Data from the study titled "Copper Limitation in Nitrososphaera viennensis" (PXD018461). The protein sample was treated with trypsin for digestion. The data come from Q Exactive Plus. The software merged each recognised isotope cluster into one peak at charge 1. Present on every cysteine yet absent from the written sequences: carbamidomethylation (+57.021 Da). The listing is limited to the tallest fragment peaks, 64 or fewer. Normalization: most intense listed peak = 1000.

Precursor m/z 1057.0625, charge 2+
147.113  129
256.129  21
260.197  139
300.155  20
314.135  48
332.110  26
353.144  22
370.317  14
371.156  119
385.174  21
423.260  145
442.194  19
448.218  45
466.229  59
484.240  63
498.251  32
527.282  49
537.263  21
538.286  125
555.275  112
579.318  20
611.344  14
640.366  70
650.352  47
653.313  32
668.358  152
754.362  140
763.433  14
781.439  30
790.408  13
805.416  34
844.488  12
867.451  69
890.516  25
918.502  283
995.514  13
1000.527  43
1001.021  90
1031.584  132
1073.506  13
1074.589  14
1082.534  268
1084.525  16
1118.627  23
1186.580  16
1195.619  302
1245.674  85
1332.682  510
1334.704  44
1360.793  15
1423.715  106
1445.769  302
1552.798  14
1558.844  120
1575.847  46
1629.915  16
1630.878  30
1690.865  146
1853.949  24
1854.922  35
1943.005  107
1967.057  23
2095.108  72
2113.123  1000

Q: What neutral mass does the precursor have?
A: The calculation (m/z − 1.00728) × 2 returns 2112.110 Da.

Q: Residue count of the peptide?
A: A total of 19 residues.

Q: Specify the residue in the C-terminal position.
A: Lysine (K).

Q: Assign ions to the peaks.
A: 147.113: y1+; 260.197: y2+; 423.260: y3+; 538.286: y4+; 653.313: y5+; 754.362: y6+; 867.451: y7+; 995.514: y8+; 1082.534: y9+; 1195.619: y10+; 1332.682: y11+; 1445.769: y12+; 1558.844: y13+; 1943.005: y17+; 1000.527: y18++; 484.240: b5+; 555.275: b6+; 668.358: b7+; 781.439: b8+; 918.502: b9+; 1031.584: b10+; 1118.627: b11+; 1575.847: b15+; 1690.865: b16+; 1853.949: b17+; 466.229: b5-H2O+; 537.263: b6-H2O+; 650.352: b7-H2O+; 763.433: b8-H2O+; 527.282: a6+; 640.366: a7+; 2113.123: p+; 256.129: internal-GPT; 300.155: internal-DAL; 314.135: internal-PTD; 332.110: internal-TDD; 371.156: internal-GPTD; 385.174: internal-PTDA; 1001.021: y18++ M+1

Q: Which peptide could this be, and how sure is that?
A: IGPTDALLHLSQITDDYLK - confident, 99%

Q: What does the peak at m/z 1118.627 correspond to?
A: Peak at m/z 1118.627, assigned b11+: the first 11 residues (IGPTDALLHLS), charge 1+.

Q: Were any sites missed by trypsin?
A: Count: 0.

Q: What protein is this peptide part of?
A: DNA-directed RNA polymerase subunit Rpo7 (rpoE', A0A060HG43), residues 107 to 125.